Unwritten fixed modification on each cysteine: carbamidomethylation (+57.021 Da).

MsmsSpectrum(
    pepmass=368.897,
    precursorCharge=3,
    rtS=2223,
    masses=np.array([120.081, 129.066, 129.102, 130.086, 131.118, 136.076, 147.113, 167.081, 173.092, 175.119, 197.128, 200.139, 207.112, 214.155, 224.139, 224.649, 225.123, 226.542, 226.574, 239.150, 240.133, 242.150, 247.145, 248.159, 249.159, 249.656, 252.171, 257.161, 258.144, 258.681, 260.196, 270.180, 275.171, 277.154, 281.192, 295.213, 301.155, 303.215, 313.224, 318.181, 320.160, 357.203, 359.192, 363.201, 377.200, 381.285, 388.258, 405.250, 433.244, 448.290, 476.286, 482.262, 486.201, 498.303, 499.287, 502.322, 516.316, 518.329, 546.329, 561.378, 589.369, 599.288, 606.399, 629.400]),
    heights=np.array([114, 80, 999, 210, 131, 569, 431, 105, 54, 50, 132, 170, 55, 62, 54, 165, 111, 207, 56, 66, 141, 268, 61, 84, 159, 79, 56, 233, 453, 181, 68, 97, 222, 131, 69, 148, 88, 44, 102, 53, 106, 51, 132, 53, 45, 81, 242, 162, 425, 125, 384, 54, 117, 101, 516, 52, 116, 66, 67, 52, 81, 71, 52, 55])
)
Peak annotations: 147.113 (y1+ +K) | 275.171 (y2+ +Q) | 388.258 (y3+ +I) | 516.316 (y4+ +Q) | 629.400 (y5+ +L) | 200.139 (b2+ +AK) | 313.224 (b3+ +L) | 476.286 (b4+ +Y) | 589.369 (b5+ +L) | 129.102 (y1-H2O+) | 130.086 (y1-NH3+) | 257.161 (y2-H2O+) | 258.144 (y2-NH3+) | 498.303 (y4-H2O+) | 499.287 (y4-NH3+) | 295.213 (b3-H2O+) | 448.290 (a4+) | 561.378 (a5+) | 405.250 (int. KLY) | 136.076 (imm(Y))
ID: AKLYLQIQK (0.99)
PTMs: none; Molecular formula: C52H89N13O13; Theoretical neutral mass: 1103.6703 Da; Intensity explained: 55%; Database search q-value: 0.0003; Protein match: ABC-type dipeptide transport system, periplasmic component (Ferpe_0761, H9UBI5); Protein positions: 562-570; Species: Fervidobacterium pennivorans; Observed mass: 1103.669 Da; Order taken from the database: A1-K2

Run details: In terms of species, the sample is from Fervidobacterium pennivorans DSM 9078. Recorded for this sample: strain: DSM 9078; genome: CP003260. Cleaved with trypsin. Acquired on Orbitrap Exploris 480.